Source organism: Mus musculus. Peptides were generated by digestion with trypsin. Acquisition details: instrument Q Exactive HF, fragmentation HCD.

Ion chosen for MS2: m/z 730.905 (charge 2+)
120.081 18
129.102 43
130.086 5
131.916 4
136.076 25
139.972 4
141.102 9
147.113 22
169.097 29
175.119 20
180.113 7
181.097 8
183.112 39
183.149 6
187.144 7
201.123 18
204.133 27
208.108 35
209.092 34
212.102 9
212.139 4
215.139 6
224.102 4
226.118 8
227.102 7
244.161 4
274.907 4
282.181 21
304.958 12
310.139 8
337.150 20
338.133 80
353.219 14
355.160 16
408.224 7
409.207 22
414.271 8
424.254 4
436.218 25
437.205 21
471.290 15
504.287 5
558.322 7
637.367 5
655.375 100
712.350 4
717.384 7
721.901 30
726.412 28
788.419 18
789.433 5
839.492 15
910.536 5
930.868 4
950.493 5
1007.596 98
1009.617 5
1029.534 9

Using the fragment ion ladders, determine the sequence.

From precursor m/z 730.905 and charge 2+, the neutral mass comes to 1459.795 Da.

y series read C-terminus first; origin at water plus a proton (19.018):
y1 147.113: +128.095 = K
y2 204.133: +57.020 = G
y4 414.271: +210.138 = a gap consistent with L/I + P
y5 471.290: +57.019 = G
y6 558.322: +87.032 = S
y7 655.375: +97.053 = P
y8 726.412: +71.037 = A
y9 839.492: +113.080 = L/I
y10 910.536: +71.044 = A
y11 1007.596: +97.060 = P
Interval from the last y ion to the full peptide (MH+): 453.21 = a gap (residues unknown)

Starting from a proton (1.007), the b series reads from the N-terminus:
b2 226.118: +225.111 = a gap consistent with P + Q
b3 355.160: +129.042 = E

Given the precursor mass, the b ion at 355.160 and the y ion at 1007.596 break bonds that are 99.05 apart: V

Reading, N- to C-terminus: <gap 225.111>EVPALAPSG<gap 210.138>GK (unresolved stretches are given as masses). L stands for leucine or isoleucine, which have the same mass.

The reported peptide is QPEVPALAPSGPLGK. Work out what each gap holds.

225.111 = QP (calculated 225.111)
210.138 = PL (calculated 210.137)
Its calculated mass is 1459.803 Da, and the precursor gives 1459.795.

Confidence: confident, 99%
Fragment ions: 129.10 y(1)-H2O, 130.09 y(1)-NH3, 141.10 int(PA-CO), 147.11 y(1), 169.10 int(PA), 204.13 y(2), 208.11 b(2)-H2O, 209.09 b(2)-NH3, 226.12 b(2), 227.10 int(PE), 282.18 int(PAL), 337.15 b(3)-H2O, 338.13 b(3)-NH3, 353.22 int(PALA), 355.16 b(3), 414.27 y(4), 436.22 b(4)-H2O, 437.21 b(4)-NH3, 471.29 y(5), 558.32 y(6), 637.37 y(7)-H2O, 655.38 y(7), 717.38 b(7)-H2O, 721.90 precursor-H2O(2+), 726.41 y(8), 788.42 b(8)-H2O, 839.49 y(9), 910.54 y(10), 1007.60 y(11), 1029.53 b(11)-H2O